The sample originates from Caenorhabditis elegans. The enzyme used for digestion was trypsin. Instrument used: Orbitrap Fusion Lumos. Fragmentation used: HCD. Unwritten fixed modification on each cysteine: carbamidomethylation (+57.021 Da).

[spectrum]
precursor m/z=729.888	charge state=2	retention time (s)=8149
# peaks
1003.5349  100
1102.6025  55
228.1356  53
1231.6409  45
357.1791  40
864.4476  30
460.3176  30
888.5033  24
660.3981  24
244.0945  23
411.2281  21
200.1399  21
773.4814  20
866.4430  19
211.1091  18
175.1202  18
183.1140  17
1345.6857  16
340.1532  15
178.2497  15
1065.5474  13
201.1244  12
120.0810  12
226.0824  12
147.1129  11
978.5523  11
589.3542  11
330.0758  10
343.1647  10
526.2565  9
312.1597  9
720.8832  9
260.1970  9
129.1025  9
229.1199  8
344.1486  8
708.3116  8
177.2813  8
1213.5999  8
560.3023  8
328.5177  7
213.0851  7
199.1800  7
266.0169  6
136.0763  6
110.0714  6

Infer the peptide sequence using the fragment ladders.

Converting the precursor at m/z 729.888 (2+) to neutral mass gives 1457.761 Da.

Reading the y ions from the C-terminus, with water plus a proton (19.018) as the start:
y1 147.1129: +128.0951 = K
y2 260.1970: +113.0841 = L/I
y4 460.3176: +200.1206 = a gap that may be L/I + S, or T + V (this step gives no order)
y5 589.3542: +129.0366 = E
y6 660.3981: +71.0439 = A
y7 773.4814: +113.0833 = L/I
y8 888.5033: +115.0219 = D
y9 1003.5349: +115.0316 = D
y10 1102.6025: +99.0676 = V
y11 1231.6409: +129.0384 = E
y12 1345.6857: +114.0448 = N
The gap from the last y ion to the whole peptide (MH+) is 113.08, which corresponds to L/I

b-ion ladder, read starting at the N-terminus, from a single proton (1.007):
b2 228.1356: +227.1283 = a gap that may be A + R, or L/I + N, or Q + V (this step gives no order)
b3 357.1791: +129.0435 = E

So far the sequence reads LNEVDDLAE<gap 200.1206>LK, with masses in place of the unread parts. I and L are not distinguished.

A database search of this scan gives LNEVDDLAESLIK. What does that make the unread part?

SL weighs 200.116, for the gap of 200.1206.
The whole peptide comes to 1457.761 Da, against 1457.761 measured.

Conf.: secure
Interpreted peaks:
129.1025  y(1)-H2O
147.1129  y(1)
183.1140  int SL-H2O
200.1399  a(2)
201.1244  int SL
211.1091  b(2)-NH3
226.0824  int NE-H2O
228.1356  b(2)
229.1199  int EV
244.0945  int NE
260.1970  y(2)
340.1532  b(3)-NH3
343.1647  int NEV
344.1486  int EVD
357.1791  b(3)
460.3176  y(4)
589.3542  y(5)
660.3981  y(6)
720.8832  precursor-H2O^2+
773.4814  y(7)
888.5033  y(8)
1003.5349  y(9)
1102.6025  y(10)
1231.6409  y(11)
1345.6857  y(12)